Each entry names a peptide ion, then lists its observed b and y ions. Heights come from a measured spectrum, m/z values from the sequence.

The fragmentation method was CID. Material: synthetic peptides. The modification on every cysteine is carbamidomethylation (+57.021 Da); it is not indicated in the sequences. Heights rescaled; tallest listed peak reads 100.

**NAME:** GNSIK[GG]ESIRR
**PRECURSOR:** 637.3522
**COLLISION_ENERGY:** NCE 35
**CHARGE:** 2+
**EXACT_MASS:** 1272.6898
         idx          m/z            I   annotation
           1      259.104           24           b3
           2      307.666            1         b5²⁺
           3      331.220            4           y2
           4      372.188           31           b4
           5      415.704            2         b7²⁺
           6      444.304           11           y3
           7      451.762           25         y6²⁺
           8      472.246            4         b8²⁺
           9      508.304           36         y7²⁺
          10      531.336           71           y4
          11      550.296           20         b9²⁺
          12      551.820           71         y8²⁺
          13      608.841           37         y9²⁺
          14      614.326           46           b5
          15      660.379           12           y5
          16      743.368           26           b6
          17      830.400            6           b7
          18      902.517           18           y6
          19      943.484            7           b8
          20     1015.601            3           y7
          21     1099.585          100           b9
          22     1102.633            2           y8
$$$$

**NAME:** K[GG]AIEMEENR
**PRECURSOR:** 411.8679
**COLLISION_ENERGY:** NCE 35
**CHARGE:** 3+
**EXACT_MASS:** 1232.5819
         idx          m/z            I   annotation
           1      145.085            2         y2²⁺
           2      157.595            1         b2²⁺
           3      175.119            8           y1
           4      209.606            6         y3²⁺
           5      214.137            4         b3²⁺
           6      274.127           25         y4²⁺
           7      278.658           22         b4²⁺
           8      289.162           38           y2
           9      314.182           21           b2
          10      339.647           76         y5²⁺
          11      344.178           34         b5²⁺
          12      404.169           16         y6²⁺
          13      418.204           89           y3
          14      427.266           31           b3
          15      460.711           10         y7²⁺
          16      473.221           28         b7²⁺
          17      496.229            1         y8²⁺
          18      530.242           17         b8²⁺
          19      547.247           74           y4
          20      556.309          100           b4
          21      678.288           18           y5
          22      687.349           26           b5
          23      807.330            3           y6
          24      816.392            3           b6
$$$$

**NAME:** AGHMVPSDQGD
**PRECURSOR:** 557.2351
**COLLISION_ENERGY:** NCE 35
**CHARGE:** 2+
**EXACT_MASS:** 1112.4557
         idx          m/z            I   annotation
           1      191.066            3           y2
           2      266.125            1           b3
           3      319.125            4           y3
           4      397.165            5           b4
           5      398.176            5         b8²⁺
           6      434.152            3           y4
           7      462.206           24         b9²⁺
           8      490.716           27        b10²⁺
           9      493.206            1         y9²⁺
          10      496.234          100           b5
          11      521.184            7           y5
          12      593.286            3           b6
          13      618.237           93           y6
          14      680.318            6           b7
          15      717.305            4           y7
          16      795.345           10           b8
          17      923.404            9           b9
$$$$

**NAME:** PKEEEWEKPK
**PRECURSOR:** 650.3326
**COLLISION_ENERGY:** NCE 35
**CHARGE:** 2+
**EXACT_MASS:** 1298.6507
         idx          m/z            I   annotation
           1      226.155           45           b2
           2      244.166           32           y2
           3      355.198           18           b3
           4      372.261           27           y3
           5      408.716            2         y6²⁺
           6      464.706            2         b7²⁺
           7      473.237            1         y7²⁺
           8      484.240           13           b4
           9      501.303           10           y4
          10      528.753            9         b8²⁺
          11      537.759            8         y8²⁺
          12      577.280           17         b9²⁺
          13      601.806           66         y9²⁺
          14      613.283           30           b5
          15      687.382           38           y5
          16      799.362           24           b6
          17      816.425           24           y6
          18      928.405           72           b7
          19      945.468           38           y7
          20     1056.500          100           b8
          21     1074.510           84           y8
          22     1153.552            3           b9
          23     1202.605            5           y9
$$$$

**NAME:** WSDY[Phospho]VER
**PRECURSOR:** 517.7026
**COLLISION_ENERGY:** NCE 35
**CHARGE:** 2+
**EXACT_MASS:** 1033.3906
         idx          m/z            I   annotation
           1      175.119           18           y1
           2      274.119           20           b2
           3      304.162           27           y2
           4      381.147            2         y5²⁺
           5      389.146            4           b3
           6      403.230           24           y3
           7      424.663            3         y6²⁺
           8      632.175            7           b4
           9      646.260           27           y4
          10      731.244            3           b5
          11      761.287          100           y5
          12      848.319           63           y6
          13      860.286            7           b6
$$$$

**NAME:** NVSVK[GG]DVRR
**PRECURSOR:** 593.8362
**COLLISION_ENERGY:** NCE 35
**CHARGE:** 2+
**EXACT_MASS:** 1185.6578
         idx          m/z            I   annotation
           1      175.119           26           y1
           2      214.119           19           b2
           3      273.161            1         y4²⁺
           4      301.151            8           b3
           5      331.220            4           y2
           6      394.230           17         y5²⁺
           7      400.219            5           b4
           8      428.730           13         b7²⁺
           9      430.288          100           y3
          10      443.764           18         y6²⁺
          11      487.281          100         y7²⁺
          12      506.780            7         b8²⁺
          13      536.815           80         y8²⁺
          14      545.315           33           y4
          15      642.357            8           b5
          16      757.384           42           b6
          17      787.453           10           y5
          18      856.452            4           b7
          19      886.522            4           y6
          20      973.554           12           y7
          21     1012.553           77           b8
$$$$

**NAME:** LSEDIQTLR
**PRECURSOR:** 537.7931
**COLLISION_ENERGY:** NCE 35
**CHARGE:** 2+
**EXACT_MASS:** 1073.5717
         idx          m/z            I   annotation
           1      175.119           10           y1
           2      201.123           21           b2
           3      288.203           15           y2
           4      330.166            5           b3
           5      373.214            9         y6²⁺
           6      389.251           51           y3
           7      437.735           20         y7²⁺
           8      445.193           23           b4
           9      481.251           28         y8²⁺
          10      517.309           80           y4
          11      558.277           28           b5
          12      630.393           28           y5
          13      686.336           23           b6
          14      745.420           53           y6
          15      787.383            6           b7
          16      874.463          100           y7
          17      900.467           14           b8
          18      961.495           30           y8
$$$$

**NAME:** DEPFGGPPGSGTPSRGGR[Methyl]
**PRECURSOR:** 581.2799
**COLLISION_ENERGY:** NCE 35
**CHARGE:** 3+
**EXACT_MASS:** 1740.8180
         idx          m/z            I   annotation
           1      245.077           20           b2
           2      546.311           20           y5
           3      570.299           70        y12²⁺
           4      603.241           10           b6
           5      627.321          100        y14²⁺
           6      700.855           30        y15²⁺
           7      748.842           60        b16²⁺
           8      749.381           50        y16²⁺
$$$$

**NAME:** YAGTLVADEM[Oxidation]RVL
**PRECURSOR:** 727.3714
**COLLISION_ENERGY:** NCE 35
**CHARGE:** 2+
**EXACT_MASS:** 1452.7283
         idx          m/z            I   annotation
           1      235.108            1           b2
           2      387.271            5           y3
           3      393.177            4           b4
           4      506.261            9           b5
           5      531.287            3         y9²⁺
           6      534.307            8           y4
           7      581.810            2        y10²⁺
           8      605.329           19           b6
           9      610.321            4        y11²⁺
          10      612.290           28        b11²⁺
          11      645.840            3        y12²⁺
          12      661.824          100        b12²⁺
          13      663.349           33           y5
          14      676.366            6           b7
          15      778.376           24           y6
          16      791.393            6           b8
          17      849.413           54           y7
          18      920.436            3           b9
          19      948.482           34           y8
          20     1061.566           12           y9
          21     1067.471            3          b10
          22     1162.614            2          y10
          23     1219.635            4          y11
          24     1223.573            4          b11
$$$$

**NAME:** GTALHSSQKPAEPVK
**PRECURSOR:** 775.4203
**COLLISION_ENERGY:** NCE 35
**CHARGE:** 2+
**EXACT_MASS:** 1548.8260
         idx          m/z            I   annotation
           1      246.181            3           y2
           2      343.198           44           b4
           3      472.277            5           y4
           4      480.257           19           b5
           5      539.786            3        b11²⁺
           6      543.314            5           y5
           7      567.289           22           b6
           8      604.307           42        b12²⁺
           9      640.366           69           y6
          10      652.833            8        b13²⁺
          11      654.321            8           b7
          12      660.867           22        y12²⁺
          13      696.386            7        y13²⁺
          14      702.367           20        b14²⁺
          15      768.461           20           y7
          16      782.379           10           b8
          17      896.520            2           y8
          18      910.474           31           b9
          19      983.552           41           y9
          20     1070.584           76          y10
          21     1078.564           10          b11
          22     1207.607          100          b12
          23     1403.728            2          b14
$$$$

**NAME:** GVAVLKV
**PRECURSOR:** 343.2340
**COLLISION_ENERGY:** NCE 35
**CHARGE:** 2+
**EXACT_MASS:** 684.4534
         idx          m/z            I   annotation
           1      118.086           15           y1
           2      157.097           31           b2
           3      228.134           10           b3
           4      229.670            2         y4²⁺
           5      246.181            5           y2
           6      265.189            6         y5²⁺
           7      284.694           26         b6²⁺
           8      327.203           12           b4
           9      359.265           19           y3
          10      440.287           12           b5
          11      458.334           19           y4
          12      529.371          100           y5
          13      568.382           52           b6
$$$$